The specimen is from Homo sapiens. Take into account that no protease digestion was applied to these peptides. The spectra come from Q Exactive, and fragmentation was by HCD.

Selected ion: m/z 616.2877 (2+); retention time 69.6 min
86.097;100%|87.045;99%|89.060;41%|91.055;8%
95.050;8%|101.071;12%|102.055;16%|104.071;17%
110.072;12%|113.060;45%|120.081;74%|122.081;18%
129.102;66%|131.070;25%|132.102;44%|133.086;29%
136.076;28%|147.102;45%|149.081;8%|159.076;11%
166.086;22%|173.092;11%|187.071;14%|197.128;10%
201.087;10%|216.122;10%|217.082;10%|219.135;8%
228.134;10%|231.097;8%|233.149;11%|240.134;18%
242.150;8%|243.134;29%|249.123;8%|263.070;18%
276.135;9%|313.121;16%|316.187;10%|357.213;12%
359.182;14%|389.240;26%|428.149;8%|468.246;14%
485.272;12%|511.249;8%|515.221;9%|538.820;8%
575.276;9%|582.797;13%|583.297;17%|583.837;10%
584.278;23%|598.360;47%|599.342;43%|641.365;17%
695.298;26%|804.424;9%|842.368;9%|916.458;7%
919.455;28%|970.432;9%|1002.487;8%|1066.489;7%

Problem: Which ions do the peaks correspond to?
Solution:
ion	m/z
y1+	166.086
y2+	313.121
y3+	428.149
b3+	357.213
b6+	641.365
b7+	804.424
b8+	919.455
b9+	1066.489
y2-CH4SO+	249.123
b2-H2O+	240.134
b5-NH3+	511.249
b9-CH4SO+	1002.487
imm. L/I	86.097
imm. E	102.055
imm. F	120.081
imm. Y	136.076

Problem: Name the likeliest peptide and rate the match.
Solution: KEVGNLYDM(+15.99)F [high]

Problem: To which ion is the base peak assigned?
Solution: The peak at m/z 86.097 is assigned to imm. L/I, which represents the immonium ion of leucine or isoleucine.